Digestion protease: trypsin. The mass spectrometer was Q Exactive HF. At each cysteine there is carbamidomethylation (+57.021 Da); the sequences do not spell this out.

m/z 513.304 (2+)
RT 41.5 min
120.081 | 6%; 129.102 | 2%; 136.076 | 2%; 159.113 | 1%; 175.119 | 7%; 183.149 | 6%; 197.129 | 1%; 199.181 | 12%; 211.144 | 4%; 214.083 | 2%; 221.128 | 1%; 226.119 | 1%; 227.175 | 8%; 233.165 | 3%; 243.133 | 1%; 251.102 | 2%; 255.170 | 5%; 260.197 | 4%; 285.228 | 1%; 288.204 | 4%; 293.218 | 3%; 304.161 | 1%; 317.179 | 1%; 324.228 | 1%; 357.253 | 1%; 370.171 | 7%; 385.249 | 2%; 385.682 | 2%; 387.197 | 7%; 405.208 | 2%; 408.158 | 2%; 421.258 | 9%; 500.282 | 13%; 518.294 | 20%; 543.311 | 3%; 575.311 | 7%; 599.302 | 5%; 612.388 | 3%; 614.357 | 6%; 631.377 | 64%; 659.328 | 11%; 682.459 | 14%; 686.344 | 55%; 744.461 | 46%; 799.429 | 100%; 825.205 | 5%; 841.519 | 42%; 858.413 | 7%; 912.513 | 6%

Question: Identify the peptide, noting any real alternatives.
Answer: LLLGEIPDR (99%)

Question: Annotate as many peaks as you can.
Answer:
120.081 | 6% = ?; 129.102 | 2% = ?; 136.076 | 2% = ?; 159.113 | 1% = ?; 175.119 | 7% = y1; 183.149 | 6% = IP-CO internal; 197.129 | 1% = ?; 199.181 | 12% = a2; 211.144 | 4% = IP internal; 214.083 | 2% = ?; 221.128 | 1% = ?; 226.119 | 1% = ?; 227.175 | 8% = b2; 233.165 | 3% = ?; 243.133 | 1% = EI internal; 251.102 | 2% = ?; 255.170 | 5% = ?; 260.197 | 4% = ?; 285.228 | 1% = ?; 288.204 | 4% = ?; 293.218 | 3% = ?; 304.161 | 1% = ?; 317.179 | 1% = ?; 324.228 | 1% = ?; 357.253 | 1% = ?; 370.171 | 7% = y3-NH3; 385.249 | 2% = ?; 385.682 | 2% = ?; 387.197 | 7% = y3; 405.208 | 2% = ?; 408.158 | 2% = ?; 421.258 | 9% = ?; 500.282 | 13% = y4; 518.294 | 20% = ?; 543.311 | 3% = ?; 575.311 | 7% = ?; 599.302 | 5% = ?; 612.388 | 3% = ?; 614.357 | 6% = ?; 631.377 | 64% = ?; 659.328 | 11% = ?; 682.459 | 14% = ?; 686.344 | 55% = y6; 744.461 | 46% = ?; 799.429 | 100% = y7; 825.205 | 5% = ?; 841.519 | 42% = ?; 858.413 | 7% = ?; 912.513 | 6% = y8

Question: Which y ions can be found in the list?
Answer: y1, y3, y4, y6, y7 and y8.